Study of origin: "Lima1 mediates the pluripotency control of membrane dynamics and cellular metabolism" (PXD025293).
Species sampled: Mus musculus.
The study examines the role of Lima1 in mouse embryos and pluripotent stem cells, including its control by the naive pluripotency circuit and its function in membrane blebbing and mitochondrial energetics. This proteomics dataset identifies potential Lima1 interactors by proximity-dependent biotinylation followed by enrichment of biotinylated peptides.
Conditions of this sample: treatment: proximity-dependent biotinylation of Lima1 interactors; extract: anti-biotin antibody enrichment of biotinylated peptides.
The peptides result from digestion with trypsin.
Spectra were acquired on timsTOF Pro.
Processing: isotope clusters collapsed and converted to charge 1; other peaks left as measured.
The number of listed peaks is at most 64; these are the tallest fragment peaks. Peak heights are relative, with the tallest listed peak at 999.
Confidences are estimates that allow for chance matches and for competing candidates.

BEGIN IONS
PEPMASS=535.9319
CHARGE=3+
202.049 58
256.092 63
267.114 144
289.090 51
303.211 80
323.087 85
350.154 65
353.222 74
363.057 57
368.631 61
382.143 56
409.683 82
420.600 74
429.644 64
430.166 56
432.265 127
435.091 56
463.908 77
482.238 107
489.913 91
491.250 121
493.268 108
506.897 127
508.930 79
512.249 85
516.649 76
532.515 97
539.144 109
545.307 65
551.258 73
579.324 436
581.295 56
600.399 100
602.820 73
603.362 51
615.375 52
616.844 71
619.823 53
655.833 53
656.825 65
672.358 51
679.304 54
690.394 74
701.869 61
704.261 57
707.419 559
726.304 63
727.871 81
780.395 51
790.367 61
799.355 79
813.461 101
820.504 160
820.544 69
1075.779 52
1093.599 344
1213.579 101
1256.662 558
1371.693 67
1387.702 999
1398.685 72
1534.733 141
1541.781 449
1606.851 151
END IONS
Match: AM(ox)MYSGELKFEKR [about even, 50%] or AMM(ox)YSGELKFEKR [about even, 45%]
Too few site-determining ions to place the modification firmly.
Source protein: Inosine-5'-monophosphate dehydrogenase 2 (Impdh2, P24547); Location: 481-493; Protein's organism: Mus musculus; Precursor neutral mass: 1604.774 Da
Fragment annotation for the leading candidate: 303.211 = y2, 579.324 = y4, 707.419 = y5, 820.504 = y6, 1093.599 = y9, 1256.662 = y10, 1387.702 = y11, 1534.733 = y12, 512.249 = y12(3+), 690.394 = y5-17, 619.823 = y10-18(2+), 382.143 = int MYS